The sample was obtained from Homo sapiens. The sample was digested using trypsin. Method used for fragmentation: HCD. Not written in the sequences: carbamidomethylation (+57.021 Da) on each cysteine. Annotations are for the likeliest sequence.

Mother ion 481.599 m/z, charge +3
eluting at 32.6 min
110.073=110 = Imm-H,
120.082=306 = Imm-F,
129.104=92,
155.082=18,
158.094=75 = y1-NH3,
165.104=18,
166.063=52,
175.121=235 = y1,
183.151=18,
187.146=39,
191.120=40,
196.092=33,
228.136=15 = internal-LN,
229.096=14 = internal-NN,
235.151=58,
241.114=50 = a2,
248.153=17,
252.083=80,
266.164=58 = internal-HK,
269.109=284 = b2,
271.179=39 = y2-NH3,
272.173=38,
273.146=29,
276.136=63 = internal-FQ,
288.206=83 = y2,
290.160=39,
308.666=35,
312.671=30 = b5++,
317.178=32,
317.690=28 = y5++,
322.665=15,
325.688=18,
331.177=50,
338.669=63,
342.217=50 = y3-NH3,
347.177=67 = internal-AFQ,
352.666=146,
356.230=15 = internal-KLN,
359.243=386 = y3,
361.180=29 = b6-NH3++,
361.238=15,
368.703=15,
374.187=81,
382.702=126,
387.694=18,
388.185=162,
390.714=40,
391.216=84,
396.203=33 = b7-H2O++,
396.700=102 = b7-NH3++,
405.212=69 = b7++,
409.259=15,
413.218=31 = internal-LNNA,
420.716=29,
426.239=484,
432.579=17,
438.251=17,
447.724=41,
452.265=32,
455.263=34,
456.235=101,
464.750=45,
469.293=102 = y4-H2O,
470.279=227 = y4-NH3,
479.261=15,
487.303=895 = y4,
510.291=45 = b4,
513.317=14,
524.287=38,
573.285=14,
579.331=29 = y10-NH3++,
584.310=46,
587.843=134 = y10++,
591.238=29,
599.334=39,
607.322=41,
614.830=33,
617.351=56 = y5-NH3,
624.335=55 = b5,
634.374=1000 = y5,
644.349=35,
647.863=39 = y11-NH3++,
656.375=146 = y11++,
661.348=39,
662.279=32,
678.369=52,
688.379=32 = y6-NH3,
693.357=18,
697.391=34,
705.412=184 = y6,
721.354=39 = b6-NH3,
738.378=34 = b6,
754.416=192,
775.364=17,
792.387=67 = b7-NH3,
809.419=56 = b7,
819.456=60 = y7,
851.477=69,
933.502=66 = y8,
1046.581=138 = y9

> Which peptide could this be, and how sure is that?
{"MHKLNNAFQALR": "almost certain"}

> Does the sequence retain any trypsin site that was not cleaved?
The sequence shows 1: after K3.

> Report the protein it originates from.
Class A basic helix-loop-helix protein 15 (BHLHA15, Q7RTS1), residues 88 to 99.

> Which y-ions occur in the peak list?
y1, y2, y3, y4, y5, y6, y7, y8, y9, y10 and y11.